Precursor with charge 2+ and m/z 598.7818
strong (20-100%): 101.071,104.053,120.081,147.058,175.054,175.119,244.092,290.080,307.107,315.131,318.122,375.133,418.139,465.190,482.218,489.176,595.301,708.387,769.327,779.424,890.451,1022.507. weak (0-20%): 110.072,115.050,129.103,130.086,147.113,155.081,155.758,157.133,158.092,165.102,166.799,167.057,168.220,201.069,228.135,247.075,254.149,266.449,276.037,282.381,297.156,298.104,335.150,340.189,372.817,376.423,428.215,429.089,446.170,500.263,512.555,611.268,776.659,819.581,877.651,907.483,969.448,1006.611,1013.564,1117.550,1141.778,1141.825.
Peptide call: (carb)-MDQAIIFC(cam)R
How sure: 99%
Alternatives: none
Mods: carbamylation on the N-terminus and carbamidomethylation on C8; Chemical formula: C50H81N15O15S2; Precursor error: +1.0 ppm; Backbone bonds with an ion: 8 of 8; Species: Homo sapiens; Neutral mass: 1195.549 Da; Residues the ladder does not order: none
Ion assignments: 101.071: imm. Q, 104.053: imm. M, 120.081: imm. F, 147.058: a1, 158.092: y1-NH3, 175.054: b1, 175.119: y1, 244.092: internal DQ, 290.080: b2, 315.131: internal DQA, 318.122: y2-NH3, 335.150: y2, 418.139: b3, 428.215: internal DQAI, 465.190: y3-NH3, 482.218: y3, 489.176: b4, 595.301: y4, 708.387: y5, 779.424: y6, 890.451: y7-NH3, 907.483: y7, 1022.507: y8

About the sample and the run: The sample comes from Homo sapiens. Conditions of this sample: clinical group: histologically normal; time: adult; material: CD4+ T cells; extract: basic reversed-phase peptide fractionation; method: basic reversed-phase fractionation, LTQ Orbitrap Velos; fraction: 23. Protease used: trypsin. Fragmentation by HCD.